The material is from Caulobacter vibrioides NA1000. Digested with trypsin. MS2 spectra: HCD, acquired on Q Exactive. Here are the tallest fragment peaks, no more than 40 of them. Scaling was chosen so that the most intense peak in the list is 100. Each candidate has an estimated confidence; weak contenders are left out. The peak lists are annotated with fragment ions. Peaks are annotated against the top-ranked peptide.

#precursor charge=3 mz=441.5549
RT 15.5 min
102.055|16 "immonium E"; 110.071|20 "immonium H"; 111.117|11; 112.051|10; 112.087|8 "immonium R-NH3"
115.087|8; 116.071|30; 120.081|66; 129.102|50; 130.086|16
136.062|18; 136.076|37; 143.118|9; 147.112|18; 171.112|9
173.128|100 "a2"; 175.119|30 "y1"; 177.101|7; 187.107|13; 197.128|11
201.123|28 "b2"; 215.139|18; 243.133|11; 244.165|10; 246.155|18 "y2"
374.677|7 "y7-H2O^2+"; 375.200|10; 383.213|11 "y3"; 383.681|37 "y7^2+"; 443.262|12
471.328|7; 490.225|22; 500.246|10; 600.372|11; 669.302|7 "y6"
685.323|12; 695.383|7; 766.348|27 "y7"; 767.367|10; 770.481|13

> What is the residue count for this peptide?
Its length is 12 residues.

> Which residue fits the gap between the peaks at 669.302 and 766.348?
The residue matching the gap of 97.046 is proline (P), residue mass 97.053.

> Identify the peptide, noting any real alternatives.
SLELNPGNDHAR, probability 99%

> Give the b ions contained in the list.
b2.